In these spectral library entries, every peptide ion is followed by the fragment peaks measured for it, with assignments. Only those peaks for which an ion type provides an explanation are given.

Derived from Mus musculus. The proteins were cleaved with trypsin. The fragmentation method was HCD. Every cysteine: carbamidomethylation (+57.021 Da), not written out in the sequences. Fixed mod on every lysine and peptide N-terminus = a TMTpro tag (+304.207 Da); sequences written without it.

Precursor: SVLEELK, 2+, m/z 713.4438
451.320 (999) [y1]
862.484 (719) [b5]
975.570 (573) [b6]
305.214 (419) [tag ion]
733.442 (381) [b4]
935.573 (357) [y5]
392.246 (352) [b1]
604.399 (336) [b3]
822.490 (332) [y4]
564.404 (332) [y2]
491.315 (316) [b2]
693.447 (286) [y3]
704.445 (246) [p-H2O++]
1034.644 (174) [y6]
Confidence: 95%